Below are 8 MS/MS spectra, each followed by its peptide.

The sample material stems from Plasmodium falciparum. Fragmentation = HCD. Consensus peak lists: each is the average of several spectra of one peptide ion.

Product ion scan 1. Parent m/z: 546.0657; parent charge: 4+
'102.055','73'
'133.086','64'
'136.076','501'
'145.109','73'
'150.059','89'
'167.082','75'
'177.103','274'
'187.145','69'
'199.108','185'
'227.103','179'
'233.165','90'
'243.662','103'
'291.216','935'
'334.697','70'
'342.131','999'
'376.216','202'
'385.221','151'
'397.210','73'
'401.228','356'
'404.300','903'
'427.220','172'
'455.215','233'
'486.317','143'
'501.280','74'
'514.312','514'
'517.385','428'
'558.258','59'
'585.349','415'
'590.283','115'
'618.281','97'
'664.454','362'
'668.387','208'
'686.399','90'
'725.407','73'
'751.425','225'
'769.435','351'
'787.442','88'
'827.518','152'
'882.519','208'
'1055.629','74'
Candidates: {"[iTRAQ4plex]-AQGIATTIPEDLYFLIK[iTRAQ4plex]": 0.99}
Matched intensity: 79%; Residues the ladder does not order: A1-G3, I8-E10, D11-L12
Peak labels:
'102.055','73' [E immonium]
'133.086','64' [none]
'136.076','501' [Y immonium]
'145.109','73' [tag ion]
'150.059','89' [none]
'167.082','75' [none]
'177.103','274' [none]
'187.145','69' [none]
'199.108','185' [int. PE-28]
'227.103','179' [int. PE]
'233.165','90' [none]
'243.662','103' [none]
'291.216','935' [y1]
'334.697','70' [none]
'342.131','999' [int. PED]
'376.216','202' [none]
'385.221','151' [none]
'397.210','73' [none]
'401.228','356' [b3]
'404.300','903' [y2]
'427.220','172' [none]
'455.215','233' [int. IPED]
'486.317','143' [a4]
'501.280','74' [none]
'514.312','514' [b4]
'517.385','428' [y3]
'558.258','59' [none]
'585.349','415' [b5]
'590.283','115' [none]
'618.281','97' [int. PEDLY]
'664.454','362' [y4]
'668.387','208' [b6-18]
'686.399','90' [b6]
'725.407','73' [none]
'751.425','225' [none]
'769.435','351' [b7-18]
'787.442','88' [b7]
'827.518','152' [y5]
'882.519','208' [b8-18]
'1055.629','74' [y7]

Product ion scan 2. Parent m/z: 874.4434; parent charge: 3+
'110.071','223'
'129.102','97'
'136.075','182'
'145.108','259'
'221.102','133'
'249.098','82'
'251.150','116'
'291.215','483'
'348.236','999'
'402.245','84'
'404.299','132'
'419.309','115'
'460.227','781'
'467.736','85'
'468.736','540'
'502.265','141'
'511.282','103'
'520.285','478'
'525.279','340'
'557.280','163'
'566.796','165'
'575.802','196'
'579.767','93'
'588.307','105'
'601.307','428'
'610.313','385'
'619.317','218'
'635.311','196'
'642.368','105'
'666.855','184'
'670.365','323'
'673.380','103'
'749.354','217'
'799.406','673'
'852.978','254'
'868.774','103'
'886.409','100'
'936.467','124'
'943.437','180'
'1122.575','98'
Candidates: {"[iTRAQ4plex]-GGSNPLEHLTSLLSQGHNDGDGK[iTRAQ4plex]": 0.99}
Matched intensity: 78%; Residues the ladder does not order: G1-N4, S14-Q15, G20-D21
Peak labels:
'110.071','223' [H immonium]
'129.102','97' [none]
'136.075','182' [none]
'145.108','259' [tag ion]
'221.102','133' [none]
'249.098','82' [none]
'251.150','116' [int. HL]
'291.215','483' [y1]
'348.236','999' [y2]
'402.245','84' [none]
'404.299','132' [none]
'419.309','115' [none]
'460.227','781' [b4]
'467.736','85' [none]
'468.736','540' [b8^2]
'502.265','141' [none]
'511.282','103' [none]
'520.285','478' [y4]
'525.279','340' [b9^2]
'557.280','163' [b5]
'566.796','165' [b10-18^2]
'575.802','196' [b10^2]
'579.767','93' [y10^2]
'588.307','105' [none]
'601.307','428' [none]
'610.313','385' [b11-18^2]
'619.317','218' [b11^2]
'635.311','196' [y5]
'642.368','105' [a6]
'666.855','184' [b12-18^2]
'670.365','323' [b6]
'673.380','103' [none]
'749.354','217' [y6]
'799.406','673' [b7]
'852.978','254' [none]
'868.774','103' [precursor-17^3]
'886.409','100' [y7]
'936.467','124' [b8]
'943.437','180' [y8]
'1122.575','98' [none]

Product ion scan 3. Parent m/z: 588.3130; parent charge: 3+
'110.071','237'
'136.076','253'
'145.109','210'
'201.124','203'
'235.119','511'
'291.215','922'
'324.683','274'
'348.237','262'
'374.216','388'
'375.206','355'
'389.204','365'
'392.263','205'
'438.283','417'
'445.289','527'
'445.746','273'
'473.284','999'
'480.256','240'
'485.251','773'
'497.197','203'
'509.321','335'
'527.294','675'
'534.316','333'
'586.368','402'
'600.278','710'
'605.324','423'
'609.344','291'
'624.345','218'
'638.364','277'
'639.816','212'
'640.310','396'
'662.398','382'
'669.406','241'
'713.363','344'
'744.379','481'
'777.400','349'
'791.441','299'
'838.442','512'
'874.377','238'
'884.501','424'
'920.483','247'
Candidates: {"[iTRAQ4plex]-FHSLDVEENFLLR": 0.90}
Matched intensity: 12%; Residues the ladder does not order: F1-D5, N9-R13
Peak labels:
'110.071','237' [H immonium]
'136.076','253' [none]
'145.109','210' [tag ion]
'201.124','203' [none]
'235.119','511' [none]
'291.215','922' [none]
'324.683','274' [none]
'348.237','262' [none]
'374.216','388' [none]
'375.206','355' [none]
'389.204','365' [none]
'392.263','205' [none]
'438.283','417' [none]
'445.289','527' [none]
'445.746','273' [none]
'473.284','999' [none]
'480.256','240' [none]
'485.251','773' [none]
'497.197','203' [none]
'509.321','335' [none]
'527.294','675' [none]
'534.316','333' [none]
'586.368','402' [none]
'600.278','710' [none]
'605.324','423' [none]
'609.344','291' [none]
'624.345','218' [none]
'638.364','277' [none]
'639.816','212' [none]
'640.310','396' [none]
'662.398','382' [y5]
'669.406','241' [none]
'713.363','344' [none]
'744.379','481' [b5]
'777.400','349' [none]
'791.441','299' [y6]
'838.442','512' [none]
'874.377','238' [none]
'884.501','424' [none]
'920.483','247' [y7]

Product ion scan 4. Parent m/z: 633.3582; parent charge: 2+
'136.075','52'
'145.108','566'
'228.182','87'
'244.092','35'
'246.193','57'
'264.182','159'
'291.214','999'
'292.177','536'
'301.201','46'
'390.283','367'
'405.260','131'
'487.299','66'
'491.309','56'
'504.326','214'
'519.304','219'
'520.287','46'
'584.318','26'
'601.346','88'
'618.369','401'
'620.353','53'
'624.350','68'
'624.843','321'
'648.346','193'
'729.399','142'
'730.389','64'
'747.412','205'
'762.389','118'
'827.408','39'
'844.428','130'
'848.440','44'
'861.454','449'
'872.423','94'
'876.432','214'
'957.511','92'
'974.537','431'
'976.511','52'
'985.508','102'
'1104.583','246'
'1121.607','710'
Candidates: {"[iTRAQ4plex]-FLNENNVK[iTRAQ4plex]": 0.99}
Matched intensity: 79%; Residues the ladder does not order: none
Peak labels:
'136.075','52' [none]
'145.108','566' [tag ion]
'228.182','87' [none]
'244.092','35' [int. NE]
'246.193','57' [none]
'264.182','159' [a1]
'291.214','999' [y1]
'292.177','536' [b1]
'301.201','46' [none]
'390.283','367' [y2]
'405.260','131' [b2]
'487.299','66' [y3-17]
'491.309','56' [a3]
'504.326','214' [y3]
'519.304','219' [b3]
'520.287','46' [none]
'584.318','26' [none]
'601.346','88' [y4-17]
'618.369','401' [y4]
'620.353','53' [a4]
'624.350','68' [precursor-18^2]
'624.843','321' [precursor-17^2]
'648.346','193' [b4]
'729.399','142' [y5-18]
'730.389','64' [y5-17]
'747.412','205' [y5]
'762.389','118' [b5]
'827.408','39' [none]
'844.428','130' [y6-17]
'848.440','44' [a6]
'861.454','449' [y6]
'872.423','94' [none]
'876.432','214' [b6]
'957.511','92' [none]
'974.537','431' [y7]
'976.511','52' [none]
'985.508','102' [none]
'1104.583','246' [none]
'1121.607','710' [none]

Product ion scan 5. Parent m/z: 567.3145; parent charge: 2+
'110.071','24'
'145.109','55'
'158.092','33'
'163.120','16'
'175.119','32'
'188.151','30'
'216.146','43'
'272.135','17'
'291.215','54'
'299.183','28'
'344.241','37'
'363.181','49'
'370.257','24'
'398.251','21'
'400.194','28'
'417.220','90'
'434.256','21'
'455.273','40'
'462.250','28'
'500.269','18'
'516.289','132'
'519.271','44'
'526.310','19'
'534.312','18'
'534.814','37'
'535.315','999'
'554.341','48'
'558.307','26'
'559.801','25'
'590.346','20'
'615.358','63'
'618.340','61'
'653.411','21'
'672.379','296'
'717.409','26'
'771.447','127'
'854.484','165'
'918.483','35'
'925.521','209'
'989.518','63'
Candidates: {"[iTRAQ4plex]-AM[Oxidation]VGVVGAGGR": 0.99}
Matched intensity: 83%; Residues the ladder does not order: G7-G10
Peak labels:
'110.071','24' [none]
'145.109','55' [tag ion]
'158.092','33' [y1-17]
'163.120','16' [none]
'175.119','32' [y1]
'188.151','30' [a1]
'216.146','43' [b1]
'272.135','17' [y3-17]
'291.215','54' [none]
'299.183','28' [b2-64]
'344.241','37' [none]
'363.181','49' [b2]
'370.257','24' [none]
'398.251','21' [b3-64]
'400.194','28' [y5-17]
'417.220','90' [y5]
'434.256','21' [a3]
'455.273','40' [b4-64]
'462.250','28' [b3]
'500.269','18' [none]
'516.289','132' [y6]
'519.271','44' [b4]
'526.310','19' [none]
'534.312','18' [none]
'534.814','37' [none]
'535.315','999' [precursor-64^2]
'554.341','48' [b5-64]
'558.307','26' [precursor-18^2]
'559.801','25' [none]
'590.346','20' [a5]
'615.358','63' [y7]
'618.340','61' [b5]
'653.411','21' [b6-64]
'672.379','296' [y8]
'717.409','26' [b6]
'771.447','127' [y9]
'854.484','165' [y10-64]
'918.483','35' [y10]
'925.521','209' [none]
'989.518','63' [none]

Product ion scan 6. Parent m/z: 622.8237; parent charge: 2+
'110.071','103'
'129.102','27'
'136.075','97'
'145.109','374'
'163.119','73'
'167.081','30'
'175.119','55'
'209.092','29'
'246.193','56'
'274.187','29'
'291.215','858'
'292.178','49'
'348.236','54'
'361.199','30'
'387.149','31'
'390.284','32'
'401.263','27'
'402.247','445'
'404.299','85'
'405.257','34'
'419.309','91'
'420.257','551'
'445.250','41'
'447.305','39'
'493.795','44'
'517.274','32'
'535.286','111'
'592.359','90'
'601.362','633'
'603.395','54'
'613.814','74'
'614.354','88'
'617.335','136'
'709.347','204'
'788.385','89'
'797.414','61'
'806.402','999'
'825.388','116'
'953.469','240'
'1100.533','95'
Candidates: {"[iTRAQ4plex]-FFPSSDEK[iTRAQ4plex]": 0.99}
Matched intensity: 67%; Residues the ladder does not order: none
Peak labels:
'110.071','103' [none]
'129.102','27' [none]
'136.075','97' [none]
'145.109','374' [tag ion]
'163.119','73' [none]
'167.081','30' [none]
'175.119','55' [none]
'209.092','29' [none]
'246.193','56' [none]
'274.187','29' [y1-17]
'291.215','858' [y1]
'292.178','49' [b1]
'348.236','54' [none]
'361.199','30' [none]
'387.149','31' [int. PSSD]
'390.284','32' [none]
'401.263','27' [none]
'402.247','445' [y2-18]
'404.299','85' [none]
'405.257','34' [none]
'419.309','91' [none]
'420.257','551' [y2]
'445.250','41' [none]
'447.305','39' [none]
'493.795','44' [none]
'517.274','32' [y3-18]
'535.286','111' [y3]
'592.359','90' [none]
'601.362','633' [none]
'603.395','54' [none]
'613.814','74' [precursor-18^2]
'614.354','88' [none]
'617.335','136' [none]
'709.347','204' [y5]
'788.385','89' [y6-18]
'797.414','61' [none]
'806.402','999' [y6]
'825.388','116' [b6]
'953.469','240' [y7]
'1100.533','95' [none]

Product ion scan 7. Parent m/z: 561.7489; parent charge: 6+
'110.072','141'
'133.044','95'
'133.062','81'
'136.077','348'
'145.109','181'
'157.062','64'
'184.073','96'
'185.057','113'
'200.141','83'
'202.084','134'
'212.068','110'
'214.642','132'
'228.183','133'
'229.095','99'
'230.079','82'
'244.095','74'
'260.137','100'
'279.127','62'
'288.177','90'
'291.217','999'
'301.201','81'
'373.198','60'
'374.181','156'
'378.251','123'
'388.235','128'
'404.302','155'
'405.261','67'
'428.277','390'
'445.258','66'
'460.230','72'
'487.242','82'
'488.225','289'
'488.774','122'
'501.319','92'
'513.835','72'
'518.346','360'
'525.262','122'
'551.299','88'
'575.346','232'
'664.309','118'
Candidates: {"[iTRAQ4plex]-DNNSSDK[iTRAQ4plex]YDC[Carbamidomethyl]NDDDNNNTSNSLFHK[iTRAQ4plex]": 0.90}
Matched intensity: 70%; Residues the ladder does not order: S4-K7, Y8-D9, C10-T18, S21-L22
Peak labels:
'110.072','141' [H immonium]
'133.044','95' [C(cam) immonium]
'133.062','81' [none]
'136.077','348' [Y immonium]
'145.109','181' [tag ion]
'157.062','64' [none]
'184.073','96' [int. NS-18]
'185.057','113' [none]
'200.141','83' [none]
'202.084','134' [int. NS]
'212.068','110' [none]
'214.642','132' [y2^2]
'228.183','133' [none]
'229.095','99' [int. NN]
'230.079','82' [int. ND]
'244.095','74' [none]
'260.137','100' [b1]
'279.127','62' [none]
'288.177','90' [y3^2]
'291.217','999' [y1]
'301.201','81' [none]
'373.198','60' [none]
'374.181','156' [b2]
'378.251','123' [none]
'388.235','128' [y5^2]
'404.302','155' [none]
'405.261','67' [none]
'428.277','390' [y2]
'445.258','66' [y6^2]
'460.230','72' [a3]
'487.242','82' [none]
'488.225','289' [b3]
'488.774','122' [y7^2]
'501.319','92' [none]
'513.835','72' [none]
'518.346','360' [none]
'525.262','122' [b7^2]
'551.299','88' [int. DK[iTRAQ4plex]Y]
'575.346','232' [y3]
'664.309','118' [b9^2]

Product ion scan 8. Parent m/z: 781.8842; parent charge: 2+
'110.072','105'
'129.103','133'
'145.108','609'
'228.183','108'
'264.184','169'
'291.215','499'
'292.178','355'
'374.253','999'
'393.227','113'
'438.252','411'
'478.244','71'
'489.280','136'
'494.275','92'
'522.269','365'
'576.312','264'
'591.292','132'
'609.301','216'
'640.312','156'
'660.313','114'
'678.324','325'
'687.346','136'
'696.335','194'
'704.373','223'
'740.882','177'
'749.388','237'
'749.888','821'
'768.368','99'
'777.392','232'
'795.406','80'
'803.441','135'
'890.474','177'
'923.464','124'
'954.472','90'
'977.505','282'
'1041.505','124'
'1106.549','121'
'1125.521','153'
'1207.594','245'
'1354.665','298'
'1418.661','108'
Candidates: {"[iTRAQ4plex]-FTESSVQSDM[Oxidation]K[iTRAQ4plex]": 0.99}
Matched intensity: 84%; Residues the ladder does not order: S8-D9
Peak labels:
'110.072','105' [none]
'129.103','133' [none]
'145.108','609' [tag ion]
'228.183','108' [none]
'264.184','169' [a1]
'291.215','499' [y1]
'292.178','355' [b1]
'374.253','999' [y2-64]
'393.227','113' [b2]
'438.252','411' [y2]
'478.244','71' [none]
'489.280','136' [y3-64]
'494.275','92' [a3]
'522.269','365' [b3]
'576.312','264' [y4-64]
'591.292','132' [b4-18]
'609.301','216' [b4]
'640.312','156' [y4]
'660.313','114' [none]
'678.324','325' [b5-18]
'687.346','136' [none]
'696.335','194' [b5]
'704.373','223' [y5-64]
'740.882','177' [none]
'749.388','237' [none]
'749.888','821' [precursor-64^2]
'768.368','99' [y5]
'777.392','232' [b6-18]
'795.406','80' [b6]
'803.441','135' [y6-64]
'890.474','177' [y7-64]
'923.464','124' [b7]
'954.472','90' [y7]
'977.505','282' [y8-64]
'1041.505','124' [y8]
'1106.549','121' [y9-64]
'1125.521','153' [b9]
'1207.594','245' [y10-64]
'1354.665','298' [none]
'1418.661','108' [none]